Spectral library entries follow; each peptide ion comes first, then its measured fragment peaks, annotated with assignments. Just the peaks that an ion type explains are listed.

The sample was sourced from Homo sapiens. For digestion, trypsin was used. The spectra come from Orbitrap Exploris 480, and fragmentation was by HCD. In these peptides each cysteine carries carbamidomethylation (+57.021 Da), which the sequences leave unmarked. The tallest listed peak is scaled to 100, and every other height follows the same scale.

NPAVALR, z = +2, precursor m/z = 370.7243
158.093	11	y1-17
175.119	73	y1
184.108	16	a2
195.077	16	b2-17
212.103	27	b2
242.150	5	int AVA
266.114	15	b3-17
271.177	8	y2-17
283.141	13	b3
288.204	33	y2
313.704	57	y6^2
342.214	6	y3-17
359.241	100	y3
458.309	94	y4
529.346	86	y5
626.396	17	y6
Probability: 0.99

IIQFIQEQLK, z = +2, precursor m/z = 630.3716
120.081	100	F immonium
129.103	26	y1-18
130.087	10	y1-17
147.113	17	y1
199.181	5	a2
355.232	5	b3
371.190	6	int IQE
388.256	12	y3
389.219	19	int IQF
502.305	4	b4
517.298	12	y4
628.330	8	y5-17
645.357	20	y5
758.442	36	y6
1146.649	8	y9
Probability: 0.99